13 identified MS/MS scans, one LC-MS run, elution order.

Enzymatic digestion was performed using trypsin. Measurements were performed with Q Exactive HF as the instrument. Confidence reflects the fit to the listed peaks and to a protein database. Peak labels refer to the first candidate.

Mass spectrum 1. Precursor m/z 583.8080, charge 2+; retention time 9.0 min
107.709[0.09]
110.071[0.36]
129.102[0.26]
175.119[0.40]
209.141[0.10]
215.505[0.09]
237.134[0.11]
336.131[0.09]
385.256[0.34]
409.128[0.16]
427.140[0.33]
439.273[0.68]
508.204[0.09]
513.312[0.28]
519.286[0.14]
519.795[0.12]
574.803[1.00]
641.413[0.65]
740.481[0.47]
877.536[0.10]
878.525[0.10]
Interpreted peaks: 175.119 is y1 +R, 385.256 is y3 +PL, 513.312 is y4 +Q, 641.413 is y5 +K, 740.481 is y6 +V, 877.536 is y7 +H, 439.273 is y7++, 519.286 is y8++ +C(cam), 427.140 is b3 +EC(cam)H, 409.128 is b3-H2O, 508.204 is b4-H2O, 574.803 is p-H2O++, 209.141 is HV-CO internal, 237.134 is HV internal, 110.071 is imm H
Interpretation: EC(cam)HVKQPLR
Probability: 0.99
PTMs: carbamidomethylation on C2
Monoisotopic mass: 1165.6026 Da
Matched intensity: 87%
Precursor neutral mass: 1165.601 Da
Order not fixed by the main ion series: P7-L8

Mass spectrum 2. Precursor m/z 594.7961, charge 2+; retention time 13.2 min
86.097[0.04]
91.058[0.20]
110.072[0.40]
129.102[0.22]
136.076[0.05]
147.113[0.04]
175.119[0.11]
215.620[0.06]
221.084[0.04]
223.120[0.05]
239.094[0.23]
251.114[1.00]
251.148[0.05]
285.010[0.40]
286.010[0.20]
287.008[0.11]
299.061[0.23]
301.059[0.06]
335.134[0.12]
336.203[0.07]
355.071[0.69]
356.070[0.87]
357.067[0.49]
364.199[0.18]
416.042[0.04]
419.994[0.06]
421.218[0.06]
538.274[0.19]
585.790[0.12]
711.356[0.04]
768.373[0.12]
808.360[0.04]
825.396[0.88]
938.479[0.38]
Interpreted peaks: 175.119 is y1 +R, 711.356 is y7, 768.373 is y8 +G, 825.396 is y9 +G, 938.479 is y10 +L, 538.274 is y11++ +H, 251.114 is b2 +(ac)-AH, 364.199 is b3 +L, 421.218 is b4 +G, 808.360 is y9-NH3, 223.120 is a2, 336.203 is a3, 585.790 is p-H2O++, 251.148 is HL internal, 86.097 is imm L/I, 110.072 is imm H
Interpretation: (ac)-AHLGGGAEAHAR
Probability: 0.99
PTMs: acetylation on the N-terminus
Monoisotopic mass: 1187.5796 Da
Matched intensity: 48%
Precursor neutral mass: 1187.578 Da
Order not fixed by the main ion series: G6-A11

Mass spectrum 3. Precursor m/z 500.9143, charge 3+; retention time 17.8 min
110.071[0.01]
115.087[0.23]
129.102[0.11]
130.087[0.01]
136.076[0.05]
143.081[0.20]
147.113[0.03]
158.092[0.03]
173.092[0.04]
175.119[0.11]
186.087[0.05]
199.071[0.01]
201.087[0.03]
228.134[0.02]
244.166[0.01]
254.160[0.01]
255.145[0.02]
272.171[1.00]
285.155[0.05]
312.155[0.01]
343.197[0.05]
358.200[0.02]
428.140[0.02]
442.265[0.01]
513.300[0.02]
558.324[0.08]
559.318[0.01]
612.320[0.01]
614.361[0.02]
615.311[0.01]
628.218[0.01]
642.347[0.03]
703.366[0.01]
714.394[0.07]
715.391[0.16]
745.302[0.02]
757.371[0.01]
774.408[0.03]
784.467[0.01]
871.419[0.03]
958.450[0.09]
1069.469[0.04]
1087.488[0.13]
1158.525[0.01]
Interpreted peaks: 175.119 is y1 +R, 272.171 is y2 +P, 614.361 is y5 +KVD, 784.467 is y7 +AV, 615.311 is y11++, 143.081 is b2 +AA, 158.092 is y1-NH3, 254.160 is y2-H2O, 255.145 is y2-NH3, 115.087 is a2, 173.092 is AE-CO internal, 201.087 is AE internal, 312.155 is VDP internal, 343.197 is KVD internal, 442.265 is VKVD internal
Interpretation: AAESNDEAVKVDPR
Probability: 0.90
PTMs: none
Monoisotopic mass: 1499.7216 Da
Matched intensity: 61%
Precursor neutral mass: 1499.721 Da
Order not fixed by the main ion series: S4-E7, A8-V9, K10-D12

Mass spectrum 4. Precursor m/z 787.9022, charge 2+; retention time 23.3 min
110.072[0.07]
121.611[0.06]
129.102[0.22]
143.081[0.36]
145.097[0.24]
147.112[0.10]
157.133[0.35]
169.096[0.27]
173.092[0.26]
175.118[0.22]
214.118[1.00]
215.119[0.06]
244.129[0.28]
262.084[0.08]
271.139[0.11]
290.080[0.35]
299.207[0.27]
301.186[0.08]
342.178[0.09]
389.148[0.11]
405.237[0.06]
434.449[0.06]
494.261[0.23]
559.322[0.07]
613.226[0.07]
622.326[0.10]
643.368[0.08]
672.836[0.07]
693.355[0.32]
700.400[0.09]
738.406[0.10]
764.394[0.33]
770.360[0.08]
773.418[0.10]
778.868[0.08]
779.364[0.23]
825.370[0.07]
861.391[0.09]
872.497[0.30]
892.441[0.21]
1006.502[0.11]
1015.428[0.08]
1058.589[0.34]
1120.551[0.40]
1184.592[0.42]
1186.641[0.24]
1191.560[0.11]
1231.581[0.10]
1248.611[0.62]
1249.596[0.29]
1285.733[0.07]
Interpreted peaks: 147.112 is y1 +K, 494.261 is y4 +SM(ox)L, 622.326 is y5 +Q, 693.355 is y6 +A, 764.394 is y7 +A, 892.441 is y8 +Q, 1006.502 is y9 +N, 1120.551 is y10 +N, 1191.560 is y11 +A, 1248.611 is y12 +G, 143.081 is b2 +AA, 214.118 is b3 +A, 129.102 is y1-H2O, 700.400 is y7-CH4SO, 1184.592 is y12-CH4SO, 1231.581 is y12-NH3, 672.836 is y13-NH3++, 271.139 is QAA internal
Interpretation: AAAIGANNQAAQSM(ox)LK
Probability: 0.99
PTMs: oxidation on M14
Monoisotopic mass: 1573.7882 Da
Matched intensity: 48%
Precursor neutral mass: 1573.790 Da
Order not fixed by the main ion series: S13-L15

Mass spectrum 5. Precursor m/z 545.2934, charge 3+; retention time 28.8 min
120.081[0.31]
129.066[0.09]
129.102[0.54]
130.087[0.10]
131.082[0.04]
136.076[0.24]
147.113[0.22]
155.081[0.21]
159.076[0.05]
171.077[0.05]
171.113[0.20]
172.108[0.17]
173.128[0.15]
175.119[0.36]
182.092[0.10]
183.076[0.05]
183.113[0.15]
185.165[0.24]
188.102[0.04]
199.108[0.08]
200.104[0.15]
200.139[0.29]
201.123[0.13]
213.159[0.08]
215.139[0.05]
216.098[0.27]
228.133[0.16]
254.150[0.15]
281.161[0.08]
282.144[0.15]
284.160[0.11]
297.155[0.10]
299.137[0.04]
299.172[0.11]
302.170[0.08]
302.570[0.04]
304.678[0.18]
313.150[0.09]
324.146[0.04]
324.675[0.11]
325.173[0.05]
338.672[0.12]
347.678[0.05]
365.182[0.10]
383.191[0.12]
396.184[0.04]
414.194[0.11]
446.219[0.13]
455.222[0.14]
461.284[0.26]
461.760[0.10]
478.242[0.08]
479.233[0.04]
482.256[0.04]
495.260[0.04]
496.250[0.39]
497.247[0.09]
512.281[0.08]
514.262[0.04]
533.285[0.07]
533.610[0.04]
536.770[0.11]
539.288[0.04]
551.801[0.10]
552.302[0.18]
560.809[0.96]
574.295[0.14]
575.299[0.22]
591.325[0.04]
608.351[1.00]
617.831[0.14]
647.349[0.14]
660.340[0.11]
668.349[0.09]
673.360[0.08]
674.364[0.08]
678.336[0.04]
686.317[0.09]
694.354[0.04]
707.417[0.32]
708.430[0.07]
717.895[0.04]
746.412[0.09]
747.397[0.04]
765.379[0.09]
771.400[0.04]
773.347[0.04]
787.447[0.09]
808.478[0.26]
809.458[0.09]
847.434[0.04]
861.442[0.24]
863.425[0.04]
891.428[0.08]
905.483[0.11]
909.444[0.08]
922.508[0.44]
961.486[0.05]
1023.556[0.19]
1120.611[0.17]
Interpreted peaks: 175.119 is y1 +R, 461.284 is y4 +GTK, 608.351 is y5 +F, 304.678 is y5++, 707.417 is y6 +V, 808.478 is y7 +T, 922.508 is y8 +N, 461.760 is y8++, 1023.556 is y9 +T, 512.281 is y9++, 1120.611 is y10 +P, 560.809 is y10++, 617.831 is y11++ +N, 668.349 is y12++ +T, 717.895 is y13++ +V, 200.104 is b2 +QA, 299.172 is b3 +V, 514.262 is b5 +TN, 591.325 is y5-NH3, 905.483 is y8-NH3, 551.801 is y10-H2O++, 552.302 is y10-NH3++, 182.092 is b2-H2O, 183.076 is b2-NH3, 281.161 is b3-H2O, 282.144 is b3-NH3, 383.191 is b4-NH3, 496.250 is b5-H2O, 694.354 is b7-H2O, 909.444 is b9-H2O, 172.108 is a2, 539.288 is p-H2O+++, 131.082 is GT-CO internal, 159.076 is GT internal, 171.113 is AV internal, 173.128 is VT-CO internal, 183.113 is VT-H2O internal, 188.102 is TN-CO internal, 199.108 is PT internal, 201.123 is VT internal, 216.098 is TN internal, 313.150 is TNP internal, 120.081 is imm F
Interpretation: QAVTNPTNTVFGTKR
Probability: 0.99
PTMs: none
Monoisotopic mass: 1632.8584 Da
Matched intensity: 57%
Precursor neutral mass: 1632.858 Da
Order not fixed by the main ion series: Q1-A2, G12-K14

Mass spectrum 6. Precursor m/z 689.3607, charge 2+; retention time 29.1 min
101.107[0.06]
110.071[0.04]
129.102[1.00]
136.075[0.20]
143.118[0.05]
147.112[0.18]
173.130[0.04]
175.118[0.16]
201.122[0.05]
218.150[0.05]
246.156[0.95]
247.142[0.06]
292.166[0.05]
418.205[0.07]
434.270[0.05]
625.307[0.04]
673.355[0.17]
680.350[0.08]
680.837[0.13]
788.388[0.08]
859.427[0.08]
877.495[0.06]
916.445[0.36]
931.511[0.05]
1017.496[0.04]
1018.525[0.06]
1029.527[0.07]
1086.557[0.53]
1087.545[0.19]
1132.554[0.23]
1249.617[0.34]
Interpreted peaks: 175.118 is y1 +R, 246.156 is y2 +A, 673.355 is y6, 788.388 is y7 +D, 859.427 is y8 +A, 916.445 is y9 +G, 1029.527 is y10 +L, 1086.557 is y11 +G, 1249.617 is y12 +Y, 625.307 is y12++, 292.166 is b2 +KY, 1132.554 is b11, 101.107 is a1, 680.350 is p-H2O++, 680.837 is p-NH3++, 136.075 is imm Y
Interpretation: KYGLGADNVVDAR
Probability: 0.99
PTMs: none
Monoisotopic mass: 1376.7048 Da
Matched intensity: 64%
Precursor neutral mass: 1376.707 Da
Order not fixed by the main ion series: N8-D11

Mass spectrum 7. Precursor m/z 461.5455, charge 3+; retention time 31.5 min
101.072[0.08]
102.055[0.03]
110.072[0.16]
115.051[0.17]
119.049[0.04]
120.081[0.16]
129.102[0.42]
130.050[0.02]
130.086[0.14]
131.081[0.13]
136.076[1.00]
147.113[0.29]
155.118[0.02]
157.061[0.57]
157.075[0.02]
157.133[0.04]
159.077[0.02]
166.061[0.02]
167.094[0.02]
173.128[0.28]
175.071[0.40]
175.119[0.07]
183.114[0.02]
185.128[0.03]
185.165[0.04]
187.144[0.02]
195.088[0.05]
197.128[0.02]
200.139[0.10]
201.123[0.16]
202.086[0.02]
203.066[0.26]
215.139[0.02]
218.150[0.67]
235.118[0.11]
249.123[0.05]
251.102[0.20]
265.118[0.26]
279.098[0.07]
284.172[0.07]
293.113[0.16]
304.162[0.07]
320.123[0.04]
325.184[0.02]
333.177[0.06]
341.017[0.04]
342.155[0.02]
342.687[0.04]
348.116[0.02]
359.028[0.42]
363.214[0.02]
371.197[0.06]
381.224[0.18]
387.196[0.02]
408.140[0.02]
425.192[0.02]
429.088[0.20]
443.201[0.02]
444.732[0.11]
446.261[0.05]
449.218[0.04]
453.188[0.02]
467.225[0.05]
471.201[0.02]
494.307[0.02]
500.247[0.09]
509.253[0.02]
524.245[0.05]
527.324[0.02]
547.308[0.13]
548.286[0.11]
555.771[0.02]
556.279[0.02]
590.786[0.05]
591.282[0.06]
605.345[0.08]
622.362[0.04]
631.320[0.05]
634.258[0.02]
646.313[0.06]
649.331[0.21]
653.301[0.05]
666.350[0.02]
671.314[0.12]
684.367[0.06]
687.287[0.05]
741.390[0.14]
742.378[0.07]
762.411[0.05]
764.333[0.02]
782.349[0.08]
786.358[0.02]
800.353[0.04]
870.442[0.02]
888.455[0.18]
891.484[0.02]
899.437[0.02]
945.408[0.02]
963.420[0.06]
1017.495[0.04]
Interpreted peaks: 147.113 is y1 +K, 218.150 is y2 +A, 333.177 is y3 +D, 167.094 is y3++, 446.261 is y4 +L, 547.308 is y5 +T, 684.367 is y6 +H, 342.687 is y6++, 741.390 is y7 +G, 371.197 is y7++, 888.455 is y8 +F, 444.732 is y8++, 129.102 is y1-H2O, 130.086 is y1-NH3, 200.139 is y2-H2O, 201.123 is y2-NH3, 666.350 is y6-H2O, 870.442 is y8-H2O, 320.123 is DFG internal, 342.155 is FGH internal, 408.140 is EYD internal, 443.201 is FGHT internal, 467.225 is HTLD internal, 102.055 is imm E, 110.072 is imm H, 120.081 is imm F, 136.076 is imm Y
Interpretation: SEYDFGHTLDAK
Probability: 0.98
PTMs: none
Monoisotopic mass: 1381.6150 Da
Matched intensity: 41%
Precursor neutral mass: 1381.615 Da
Order not fixed by the main ion series: S1-D4

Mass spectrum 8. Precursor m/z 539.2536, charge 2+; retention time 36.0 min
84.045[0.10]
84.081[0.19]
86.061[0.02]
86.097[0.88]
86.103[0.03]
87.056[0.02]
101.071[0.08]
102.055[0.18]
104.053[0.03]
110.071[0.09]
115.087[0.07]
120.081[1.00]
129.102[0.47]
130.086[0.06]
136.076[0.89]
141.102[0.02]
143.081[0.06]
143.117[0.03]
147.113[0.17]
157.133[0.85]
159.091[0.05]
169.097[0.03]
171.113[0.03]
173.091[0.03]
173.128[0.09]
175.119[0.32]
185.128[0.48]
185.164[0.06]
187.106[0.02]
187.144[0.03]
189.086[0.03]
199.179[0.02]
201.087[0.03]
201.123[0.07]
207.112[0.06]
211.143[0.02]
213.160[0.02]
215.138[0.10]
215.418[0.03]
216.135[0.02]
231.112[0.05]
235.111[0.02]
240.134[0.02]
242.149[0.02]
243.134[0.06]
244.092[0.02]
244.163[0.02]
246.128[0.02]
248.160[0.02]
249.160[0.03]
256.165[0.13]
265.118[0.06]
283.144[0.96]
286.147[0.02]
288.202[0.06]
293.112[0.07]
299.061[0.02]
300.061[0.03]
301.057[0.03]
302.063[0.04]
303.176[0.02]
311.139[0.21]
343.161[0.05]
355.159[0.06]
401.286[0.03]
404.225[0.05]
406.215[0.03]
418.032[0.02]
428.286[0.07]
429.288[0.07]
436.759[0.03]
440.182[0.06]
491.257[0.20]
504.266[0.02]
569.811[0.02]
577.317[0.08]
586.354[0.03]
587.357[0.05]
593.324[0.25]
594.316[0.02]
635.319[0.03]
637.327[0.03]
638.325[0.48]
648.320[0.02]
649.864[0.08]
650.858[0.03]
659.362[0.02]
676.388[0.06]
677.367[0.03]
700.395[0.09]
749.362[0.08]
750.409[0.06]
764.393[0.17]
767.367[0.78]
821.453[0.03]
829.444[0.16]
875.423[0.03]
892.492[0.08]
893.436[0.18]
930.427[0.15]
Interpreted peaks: 175.119 is y1 +R, 303.176 is y2 +Q, 404.225 is y3 +T, 491.257 is y4 +S, 638.325 is y5 +F, 767.367 is y6 +E, 930.427 is y7 +Y, 311.139 is b2 +FY, 440.182 is b3 +E, 286.147 is y2-NH3, 749.362 is y6-H2O, 283.144 is a2, 189.086 is ST internal, 265.118 is YE-CO internal, 293.112 is YE internal, 84.045 is imm E-H2O, 101.071 is imm Q, 102.055 is imm E, 120.081 is imm F, 136.076 is imm Y
Interpretation: FYEFSTQR
Probability: 0.99
PTMs: none
Monoisotopic mass: 1076.4927 Da
Matched intensity: 46%
Precursor neutral mass: 1076.493 Da
Order not fixed by the main ion series: none

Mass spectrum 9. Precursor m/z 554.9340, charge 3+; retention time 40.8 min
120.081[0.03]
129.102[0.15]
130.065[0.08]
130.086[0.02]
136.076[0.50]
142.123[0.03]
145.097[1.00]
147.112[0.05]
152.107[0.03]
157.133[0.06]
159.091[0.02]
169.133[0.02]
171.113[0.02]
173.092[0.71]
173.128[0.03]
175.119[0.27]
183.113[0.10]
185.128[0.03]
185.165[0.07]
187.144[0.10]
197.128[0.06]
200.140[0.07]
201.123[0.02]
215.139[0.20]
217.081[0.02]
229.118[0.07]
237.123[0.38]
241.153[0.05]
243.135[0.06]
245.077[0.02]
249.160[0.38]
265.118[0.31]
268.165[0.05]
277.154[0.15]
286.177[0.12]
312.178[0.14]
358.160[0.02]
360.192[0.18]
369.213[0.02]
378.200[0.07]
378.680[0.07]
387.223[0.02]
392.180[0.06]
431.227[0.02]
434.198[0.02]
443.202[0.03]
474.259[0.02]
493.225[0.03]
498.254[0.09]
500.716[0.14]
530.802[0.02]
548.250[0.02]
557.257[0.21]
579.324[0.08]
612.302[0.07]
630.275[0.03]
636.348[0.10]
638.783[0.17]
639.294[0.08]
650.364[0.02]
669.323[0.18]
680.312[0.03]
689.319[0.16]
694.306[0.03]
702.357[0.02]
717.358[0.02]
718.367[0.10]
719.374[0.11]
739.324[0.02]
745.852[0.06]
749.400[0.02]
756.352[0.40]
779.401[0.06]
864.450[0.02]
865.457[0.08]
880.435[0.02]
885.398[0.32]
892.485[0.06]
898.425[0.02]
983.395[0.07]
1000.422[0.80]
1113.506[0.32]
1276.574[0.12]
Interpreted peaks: 175.119 is y1 +R, 312.178 is y2 +H, 498.254 is y3 +W, 612.302 is y4 +N, 669.323 is y5 +G, 756.352 is y6 +S, 378.680 is y6++, 885.398 is y7 +E, 443.202 is y7++, 1000.422 is y8 +D, 500.716 is y8++, 1113.506 is y9 +I, 557.257 is y9++, 1276.574 is y10 +Y, 638.783 is y10++, 689.319 is y11++ +T, 745.852 is y12++ +I, 173.092 is b2 +TA, 286.177 is b3 +I, 387.223 is b4 +T, 739.324 is y6-NH3, 434.198 is y7-H2O++, 983.395 is y8-NH3, 548.250 is y9-H2O++, 630.275 is y10-NH3++, 680.312 is y11-H2O++, 268.165 is b3-H2O, 369.213 is b4-H2O, 145.097 is a2, 157.133 is AI-CO internal, 185.128 is AI internal, 187.144 is IT-CO internal, 197.128 is IT-H2O internal, 201.123 is ID-CO internal, 215.139 is IT internal, 217.081 is ES internal, 229.118 is ID internal, 237.123 is TY-CO internal, 245.077 is DE internal, 249.160 is YI-CO internal, 265.118 is TY internal, 277.154 is YI internal, 358.160 is IDE internal, 360.192 is ITY-H2O internal, 378.200 is ITY internal, 392.180 is YID internal, 493.225 is TYID internal, 136.076 is imm Y, 159.091 is imm W
Interpretation: TAITYIDESGNWHR
Probability: 0.99
PTMs: none
Monoisotopic mass: 1661.7798 Da
Matched intensity: 83%
Precursor neutral mass: 1661.780 Da
Order not fixed by the main ion series: T1-A2

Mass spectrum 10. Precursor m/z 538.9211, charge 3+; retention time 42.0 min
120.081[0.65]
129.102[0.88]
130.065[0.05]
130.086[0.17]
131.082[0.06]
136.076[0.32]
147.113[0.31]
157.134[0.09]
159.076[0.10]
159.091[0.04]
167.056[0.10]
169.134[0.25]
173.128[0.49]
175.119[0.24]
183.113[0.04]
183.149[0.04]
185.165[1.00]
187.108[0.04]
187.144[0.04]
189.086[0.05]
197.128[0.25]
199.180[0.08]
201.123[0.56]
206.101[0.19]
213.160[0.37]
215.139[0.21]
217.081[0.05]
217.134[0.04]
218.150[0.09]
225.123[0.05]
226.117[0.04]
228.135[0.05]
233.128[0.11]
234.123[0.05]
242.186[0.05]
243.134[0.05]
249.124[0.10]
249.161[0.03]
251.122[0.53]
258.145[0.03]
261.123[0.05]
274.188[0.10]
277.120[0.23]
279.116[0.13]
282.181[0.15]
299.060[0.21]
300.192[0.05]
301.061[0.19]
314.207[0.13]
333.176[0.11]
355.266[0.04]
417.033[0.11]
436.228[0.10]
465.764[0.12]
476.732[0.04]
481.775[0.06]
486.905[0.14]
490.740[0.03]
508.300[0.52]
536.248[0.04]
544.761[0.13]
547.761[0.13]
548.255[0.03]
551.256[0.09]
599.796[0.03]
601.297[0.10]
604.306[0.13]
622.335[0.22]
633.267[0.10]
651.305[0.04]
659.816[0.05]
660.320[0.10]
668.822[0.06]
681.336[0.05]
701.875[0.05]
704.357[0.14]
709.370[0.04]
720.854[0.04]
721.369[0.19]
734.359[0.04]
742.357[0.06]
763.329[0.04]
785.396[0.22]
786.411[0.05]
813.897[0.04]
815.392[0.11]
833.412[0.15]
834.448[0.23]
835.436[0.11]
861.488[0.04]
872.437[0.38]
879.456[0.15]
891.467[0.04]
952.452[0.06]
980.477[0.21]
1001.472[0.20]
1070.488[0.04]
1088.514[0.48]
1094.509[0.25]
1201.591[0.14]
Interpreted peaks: 147.113 is y1 +K, 333.176 is y3 +GE, 704.357 is y6 +NEK, 833.412 is y7 +E, 980.477 is y8 +F, 490.740 is y8++, 1094.509 is y9 +N, 547.761 is y9++, 604.306 is y10++ +I, 668.822 is y11++ +E, 742.357 is y12++ +F, 279.116 is b2 +MF, 129.102 is y1-H2O, 130.086 is y1-NH3, 258.145 is y2-H2O, 815.392 is y7-H2O, 659.816 is y11-H2O++, 660.320 is y11-NH3++, 251.122 is a2, 120.081 is imm F
Interpretation: MFEINFENEKGEK
Probability: 0.99
PTMs: none
Monoisotopic mass: 1613.7396 Da
Matched intensity: 28%
Precursor neutral mass: 1613.741 Da
Order not fixed by the main ion series: N8-K10, G11-E12
Probable second peptide in the scan: IVSLLSESYNPHVR (3+), giving 175.119 is y1, 213.160 is b2, 274.188 is y2, 300.192 is b3, 508.300 is y4, 872.437 is y7, 1088.514 is y9, 1201.591 is y10

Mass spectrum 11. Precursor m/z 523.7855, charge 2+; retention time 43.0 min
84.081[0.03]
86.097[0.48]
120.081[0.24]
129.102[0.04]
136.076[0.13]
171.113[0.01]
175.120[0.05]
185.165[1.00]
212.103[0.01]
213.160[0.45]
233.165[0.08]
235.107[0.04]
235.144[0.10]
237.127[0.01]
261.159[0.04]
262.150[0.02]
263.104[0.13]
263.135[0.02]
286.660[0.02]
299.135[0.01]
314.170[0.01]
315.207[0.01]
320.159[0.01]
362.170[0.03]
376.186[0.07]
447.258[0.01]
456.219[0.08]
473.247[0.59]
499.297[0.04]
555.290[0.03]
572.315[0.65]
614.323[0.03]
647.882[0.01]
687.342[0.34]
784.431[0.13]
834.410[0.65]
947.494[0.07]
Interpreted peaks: 175.120 is y1 +R, 262.150 is y2 +S, 473.247 is y4 +PN, 237.127 is y4++, 572.315 is y5 +V, 286.660 is y5++, 687.342 is y6 +D, 834.410 is y7 +F, 947.494 is y8 +L, 213.160 is b2 +VL, 456.219 is y4-NH3, 555.290 is y5-NH3, 185.165 is a2, 212.103 is PN internal, 233.165 is LF-CO internal, 235.107 is FD-CO internal, 261.159 is LF internal, 263.104 is FD internal, 299.135 is PNS internal, 362.170 is FDV internal, 376.186 is LFD internal, 86.097 is imm L/I, 120.081 is imm F
Interpretation: VLFDVPNSR
Probability: 0.99
PTMs: none
Monoisotopic mass: 1045.5556 Da
Matched intensity: 90%
Precursor neutral mass: 1045.556 Da
Order not fixed by the main ion series: P6-N7

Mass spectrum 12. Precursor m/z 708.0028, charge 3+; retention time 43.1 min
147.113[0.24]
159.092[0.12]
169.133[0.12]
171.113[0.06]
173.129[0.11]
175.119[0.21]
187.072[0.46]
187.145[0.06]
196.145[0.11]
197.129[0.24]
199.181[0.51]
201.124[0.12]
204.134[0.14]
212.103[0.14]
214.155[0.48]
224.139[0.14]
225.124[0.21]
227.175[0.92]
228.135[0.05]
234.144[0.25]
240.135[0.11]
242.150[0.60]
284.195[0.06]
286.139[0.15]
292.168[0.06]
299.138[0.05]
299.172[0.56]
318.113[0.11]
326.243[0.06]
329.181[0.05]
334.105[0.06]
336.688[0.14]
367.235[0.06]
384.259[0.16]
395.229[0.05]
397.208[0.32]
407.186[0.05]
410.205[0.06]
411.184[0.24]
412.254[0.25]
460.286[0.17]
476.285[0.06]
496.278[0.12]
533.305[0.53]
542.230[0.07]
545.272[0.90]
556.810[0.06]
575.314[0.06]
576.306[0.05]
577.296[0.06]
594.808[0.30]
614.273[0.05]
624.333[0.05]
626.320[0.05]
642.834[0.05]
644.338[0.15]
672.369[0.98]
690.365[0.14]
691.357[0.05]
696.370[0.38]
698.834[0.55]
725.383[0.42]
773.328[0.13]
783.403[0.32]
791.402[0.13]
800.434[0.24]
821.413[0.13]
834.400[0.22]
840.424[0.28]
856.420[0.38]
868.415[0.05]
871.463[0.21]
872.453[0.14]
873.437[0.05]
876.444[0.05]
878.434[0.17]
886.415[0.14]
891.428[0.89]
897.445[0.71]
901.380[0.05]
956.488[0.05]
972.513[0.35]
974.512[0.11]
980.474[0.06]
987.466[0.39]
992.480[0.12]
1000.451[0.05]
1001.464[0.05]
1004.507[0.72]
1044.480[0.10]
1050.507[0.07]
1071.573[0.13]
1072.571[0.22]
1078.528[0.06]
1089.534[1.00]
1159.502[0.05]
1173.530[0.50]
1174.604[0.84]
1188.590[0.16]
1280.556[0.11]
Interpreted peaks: 175.119 is y1 +R, 476.285 is y4 +STL, 533.305 is y5 +G, 696.370 is y6 +Y, 783.403 is y7 +S, 840.424 is y8 +G, 897.445 is y9 +G, 1044.480 is y10 +M(ox), 1159.502 is y11 +D, 292.168 is b2 +YK, 577.296 is b5 +DGI, 1078.528 is b10, 672.369 is b6-H2O, 336.688 is b6-H2O++
Interpretation: YKDGILMAADM(ox)GGSYGSTLR
Probability: 0.99
PTMs: oxidation on M11
Monoisotopic mass: 2120.9871 Da
Matched intensity: 17%
Precursor neutral mass: 2120.987 Da
Order not fixed by the main ion series: Y1-K2, D3-I5, L6-A9, S17-L19
Probable second peptide in the scan: IQGIIGPC(cam)TSLEK (2+), giving 147.113 is y1, 242.150 is b2, 299.172 is b3, 412.254 is b4, 834.400 is y7, 891.428 is y8, 1004.507 is y9

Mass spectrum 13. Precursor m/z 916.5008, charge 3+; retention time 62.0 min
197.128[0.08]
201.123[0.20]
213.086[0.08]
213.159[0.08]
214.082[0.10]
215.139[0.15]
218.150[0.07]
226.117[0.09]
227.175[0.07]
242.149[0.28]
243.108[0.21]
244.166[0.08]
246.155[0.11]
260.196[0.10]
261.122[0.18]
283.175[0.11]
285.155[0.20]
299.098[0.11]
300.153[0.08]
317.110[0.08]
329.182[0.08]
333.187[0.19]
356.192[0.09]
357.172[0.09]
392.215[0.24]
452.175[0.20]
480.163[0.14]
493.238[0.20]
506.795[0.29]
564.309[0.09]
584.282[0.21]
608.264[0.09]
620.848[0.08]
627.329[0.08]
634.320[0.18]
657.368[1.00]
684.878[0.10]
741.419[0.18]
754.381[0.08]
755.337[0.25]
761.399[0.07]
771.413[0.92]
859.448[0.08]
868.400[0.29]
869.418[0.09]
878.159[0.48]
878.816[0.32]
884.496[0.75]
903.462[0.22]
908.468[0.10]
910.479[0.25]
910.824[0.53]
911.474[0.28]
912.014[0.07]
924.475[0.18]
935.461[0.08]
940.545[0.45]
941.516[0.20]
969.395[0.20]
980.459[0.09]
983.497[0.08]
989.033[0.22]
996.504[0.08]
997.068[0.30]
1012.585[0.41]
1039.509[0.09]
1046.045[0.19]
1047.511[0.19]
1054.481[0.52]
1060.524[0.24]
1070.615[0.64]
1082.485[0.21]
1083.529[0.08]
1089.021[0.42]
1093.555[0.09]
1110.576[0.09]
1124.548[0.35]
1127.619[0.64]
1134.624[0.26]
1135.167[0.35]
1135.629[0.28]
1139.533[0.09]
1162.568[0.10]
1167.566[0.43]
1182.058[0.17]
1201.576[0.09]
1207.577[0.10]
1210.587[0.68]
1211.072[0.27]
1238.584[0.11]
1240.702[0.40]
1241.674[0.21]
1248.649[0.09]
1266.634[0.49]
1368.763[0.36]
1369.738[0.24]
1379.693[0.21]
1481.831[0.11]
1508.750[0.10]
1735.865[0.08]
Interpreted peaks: 333.187 is y3 +ASR, 657.368 is y6 +PQV, 329.182 is y6++, 771.413 is y7 +N, 884.496 is y8 +L, 1012.585 is y9 +K, 506.795 is y9++, 1127.619 is y10 +D, 564.309 is y10++, 1240.702 is y11 +L, 620.848 is y11++, 1368.763 is y12 +Q, 684.878 is y12++, 1481.831 is y13 +L, 741.419 is y13++, 912.014 is y16++ +EIV, 940.545 is y17++ +G, 997.068 is y18++ +L, 1070.615 is y19++ +F, 317.110 is b4, 608.264 is b6 +YK, 755.337 is b7 +F, 1054.481 is b10 +LGE, 1167.566 is b11 +I, 584.282 is b11++, 1266.634 is b12 +V, 754.381 is b14++ +LQ, 1735.865 is b16 +LD, 989.033 is b18++ +KL, 1046.045 is b19++ +N, 1110.576 is y10-NH3, 299.098 is b4-H2O, 1248.649 is b12-H2O, 859.448 is b16-H2O++, 910.479 is p-H2O+++, 910.824 is p-NH3+++, 213.159 is IV internal, 226.117 is PQ internal, 242.149 is LQ internal, 300.153 is LGE internal
Interpretation: DGSGYKFLGEIVLQLDKLNPQVASR
Probability: 0.90
PTMs: none
Monoisotopic mass: 2746.4654 Da
Matched intensity: 52%
Precursor neutral mass: 2746.481 Da
Order not fixed by the main ion series: D1-G4, Y5-K6, P20-V22, A23-R25